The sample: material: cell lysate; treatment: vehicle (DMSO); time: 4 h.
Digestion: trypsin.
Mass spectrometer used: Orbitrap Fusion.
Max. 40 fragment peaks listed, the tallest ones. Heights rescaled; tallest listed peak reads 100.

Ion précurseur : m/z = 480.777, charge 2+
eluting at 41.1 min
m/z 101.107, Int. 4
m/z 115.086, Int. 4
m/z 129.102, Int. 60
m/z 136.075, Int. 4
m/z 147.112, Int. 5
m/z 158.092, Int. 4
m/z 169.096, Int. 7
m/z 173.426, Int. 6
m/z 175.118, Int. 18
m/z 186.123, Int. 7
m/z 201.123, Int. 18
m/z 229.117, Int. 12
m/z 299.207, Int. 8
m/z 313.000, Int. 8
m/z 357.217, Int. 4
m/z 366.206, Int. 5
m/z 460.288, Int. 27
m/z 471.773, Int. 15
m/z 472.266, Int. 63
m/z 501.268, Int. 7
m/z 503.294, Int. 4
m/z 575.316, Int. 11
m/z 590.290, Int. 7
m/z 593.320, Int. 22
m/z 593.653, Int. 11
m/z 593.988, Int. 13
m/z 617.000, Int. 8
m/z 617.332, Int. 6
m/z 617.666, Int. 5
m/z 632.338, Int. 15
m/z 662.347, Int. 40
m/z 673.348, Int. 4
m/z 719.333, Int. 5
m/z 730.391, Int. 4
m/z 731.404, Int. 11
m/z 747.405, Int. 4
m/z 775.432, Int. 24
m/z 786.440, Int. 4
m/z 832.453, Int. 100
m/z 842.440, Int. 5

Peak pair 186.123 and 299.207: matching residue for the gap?
Subtraction gives 113.084, which matches the residue mass of leucine or isoleucine (L/I) (113.084).

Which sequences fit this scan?
KGLSDTALR - 99%

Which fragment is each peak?
832.453 (y8), 472.266 (parent-NH3^2+), 662.347 (y6), 460.288 (y4), 775.432 (y7), 201.123 (internal LS), 175.118 (y1), 471.773 (parent-H2O^2+), 575.316 (y5), 299.207 (b3), 169.096 (b2-NH3), 501.268 (b5), 186.123 (b2), 101.107 (a1), 786.440 (b8), 158.092 (y1-NH3), 673.348 (b7)